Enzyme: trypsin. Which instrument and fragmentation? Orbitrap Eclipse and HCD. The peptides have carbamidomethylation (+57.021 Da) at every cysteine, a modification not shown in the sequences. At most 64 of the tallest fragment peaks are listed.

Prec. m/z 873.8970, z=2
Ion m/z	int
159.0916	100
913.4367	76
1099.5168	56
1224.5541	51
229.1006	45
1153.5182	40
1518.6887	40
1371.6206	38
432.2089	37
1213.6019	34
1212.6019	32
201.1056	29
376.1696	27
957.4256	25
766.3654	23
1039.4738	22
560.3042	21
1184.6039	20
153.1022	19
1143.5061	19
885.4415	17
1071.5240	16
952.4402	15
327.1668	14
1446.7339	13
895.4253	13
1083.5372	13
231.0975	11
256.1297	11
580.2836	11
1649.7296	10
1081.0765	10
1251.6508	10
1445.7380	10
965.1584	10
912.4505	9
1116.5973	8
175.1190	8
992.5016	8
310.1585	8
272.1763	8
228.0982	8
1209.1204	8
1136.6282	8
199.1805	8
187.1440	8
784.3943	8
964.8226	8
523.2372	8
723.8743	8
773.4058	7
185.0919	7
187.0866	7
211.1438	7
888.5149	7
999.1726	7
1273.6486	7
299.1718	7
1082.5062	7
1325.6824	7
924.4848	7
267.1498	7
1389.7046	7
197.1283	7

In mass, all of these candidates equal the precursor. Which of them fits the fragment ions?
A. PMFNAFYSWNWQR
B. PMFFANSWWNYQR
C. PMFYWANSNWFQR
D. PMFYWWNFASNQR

Option B.

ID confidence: 99%
What each peak is: 159.0916 imm W; 1224.5541 y9; 229.1006 b2; 1153.5182 y8; 1518.6887 y11; 1371.6206 y10; 201.1056 a2; 376.1696 b3; 766.3654 y5; 1039.4738 y7; 952.4402 y6; 580.2836 y4; 1649.7296 y12; 175.1190 y1; 523.2372 b4